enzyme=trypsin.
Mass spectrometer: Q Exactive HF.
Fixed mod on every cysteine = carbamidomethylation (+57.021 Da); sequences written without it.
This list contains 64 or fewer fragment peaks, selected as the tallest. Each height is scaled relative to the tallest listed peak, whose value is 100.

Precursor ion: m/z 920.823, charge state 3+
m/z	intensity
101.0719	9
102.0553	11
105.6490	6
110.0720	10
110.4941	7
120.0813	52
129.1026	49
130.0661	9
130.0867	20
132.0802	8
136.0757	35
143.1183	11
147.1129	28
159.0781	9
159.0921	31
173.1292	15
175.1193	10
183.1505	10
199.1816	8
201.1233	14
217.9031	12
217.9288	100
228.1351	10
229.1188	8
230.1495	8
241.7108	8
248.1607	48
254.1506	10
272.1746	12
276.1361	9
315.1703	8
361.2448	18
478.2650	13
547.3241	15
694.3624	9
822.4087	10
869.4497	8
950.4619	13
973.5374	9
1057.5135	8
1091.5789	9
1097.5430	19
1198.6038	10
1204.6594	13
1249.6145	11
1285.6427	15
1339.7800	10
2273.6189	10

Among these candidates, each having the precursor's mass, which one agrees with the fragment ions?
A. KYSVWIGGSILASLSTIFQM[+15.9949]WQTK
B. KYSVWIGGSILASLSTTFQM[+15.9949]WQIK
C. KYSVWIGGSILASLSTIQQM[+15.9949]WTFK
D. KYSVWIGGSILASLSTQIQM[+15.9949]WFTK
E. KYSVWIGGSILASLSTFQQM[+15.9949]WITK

E, peptide KYSVWIGGSILASLSTFQQM[+15.9949]WITK.

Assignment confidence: high
Fragment ions: y1 (147.1129), y2 (248.1607), y3 (361.2448), y4 (547.3241), y5 (694.3624), y6 (822.4087), y7 (950.4619), y8 (1097.5430), y9 (1198.6038), y10 (1285.6427), b4 (478.2650), b10 (1091.5789), b11 (1204.6594), y1-18 (129.1026), y1-17 (130.0867), y2-18 (230.1495), AS internal (159.0781), SI-28 internal (173.1292), SI internal (201.1233), IGG internal (228.1351), FQ internal (276.1361), immonium Q (101.0719), immonium F (120.0813), immonium Y (136.0757), immonium W (159.0921)